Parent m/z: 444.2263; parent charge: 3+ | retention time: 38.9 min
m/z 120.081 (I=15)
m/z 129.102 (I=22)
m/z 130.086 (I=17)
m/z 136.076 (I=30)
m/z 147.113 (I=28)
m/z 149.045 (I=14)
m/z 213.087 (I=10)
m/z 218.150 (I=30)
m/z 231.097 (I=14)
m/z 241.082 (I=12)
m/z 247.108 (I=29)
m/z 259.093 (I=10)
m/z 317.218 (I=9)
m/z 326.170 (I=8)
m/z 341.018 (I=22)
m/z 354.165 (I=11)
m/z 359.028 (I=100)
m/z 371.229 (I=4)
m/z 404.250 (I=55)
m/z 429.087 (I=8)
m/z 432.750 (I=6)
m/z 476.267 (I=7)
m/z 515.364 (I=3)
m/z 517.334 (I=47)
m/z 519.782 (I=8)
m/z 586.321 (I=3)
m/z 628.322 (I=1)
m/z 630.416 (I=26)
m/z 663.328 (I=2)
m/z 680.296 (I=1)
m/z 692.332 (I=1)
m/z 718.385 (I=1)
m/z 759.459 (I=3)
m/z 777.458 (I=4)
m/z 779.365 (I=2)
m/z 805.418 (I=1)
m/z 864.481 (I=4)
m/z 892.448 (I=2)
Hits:
* EYSSSFDRVIK [99%]
Mods: none; Calculated mass: 1329.6565 Da; Mass error: +0.4 ppm; Explained intensity: 26%; Bonds covered: 6 of 10; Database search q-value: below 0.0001; Neutral mass: 1329.657 Da
Ion assignments:
120.081 imm F
129.102 y1-H2O
130.086 y1-NH3
136.076 imm Y
147.113 y1
432.750 y7++
476.267 y8++
515.364 y4
519.782 y9++
759.459 y6-H2O
777.458 y6
864.481 y7
Looks chimeric with: EEILSVAK, 2+, precursor 444.76. Ions: y2 218.150, b2 259.093, y3 317.218, y4 404.250, y5 517.334, y6 630.416

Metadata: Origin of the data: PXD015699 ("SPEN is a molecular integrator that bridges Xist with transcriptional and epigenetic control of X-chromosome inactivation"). This one is from Mus musculus. Recorded for this sample: material: nuclear extract; extract: GFP-trap immunoprecipitate. The proteins had been digested by trypsin. MS/MS on Q Exactive HF-X, fragmentation by HCD.